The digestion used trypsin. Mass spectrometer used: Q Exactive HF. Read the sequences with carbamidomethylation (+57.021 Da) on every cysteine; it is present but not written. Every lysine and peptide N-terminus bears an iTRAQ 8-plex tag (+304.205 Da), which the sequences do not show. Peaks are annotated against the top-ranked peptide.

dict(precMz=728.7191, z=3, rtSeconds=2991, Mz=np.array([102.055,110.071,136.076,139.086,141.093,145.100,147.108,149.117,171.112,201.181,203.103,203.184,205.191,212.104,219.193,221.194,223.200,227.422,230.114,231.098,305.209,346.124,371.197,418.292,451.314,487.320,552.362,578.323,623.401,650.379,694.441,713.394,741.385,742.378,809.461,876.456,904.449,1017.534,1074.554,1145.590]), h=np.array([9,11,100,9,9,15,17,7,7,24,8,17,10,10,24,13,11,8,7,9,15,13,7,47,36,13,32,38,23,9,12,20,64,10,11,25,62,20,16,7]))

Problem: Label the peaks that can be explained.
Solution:
451.314 → y1
552.362 → y2
623.401 → y3
694.441 → y4
809.461 → y5
418.292 → b1
578.323 → b2
741.385 → b3
904.449 → b4
1017.534 → b5
1074.554 → b6
1145.590 → b7
713.394 → a3
876.456 → a4
171.112 → internal IG
203.103 → internal TE-28
212.104 → internal GAT-18
230.114 → internal GAT
231.098 → internal TE
346.124 → internal TED
102.055 → imm E
136.076 → imm Y
305.209 → cleaved tag

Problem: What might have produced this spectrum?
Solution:
- LCYYIGATEDAATK	0.99

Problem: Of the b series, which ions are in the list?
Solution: b1, b2, b3, b4, b5, b6 and b7.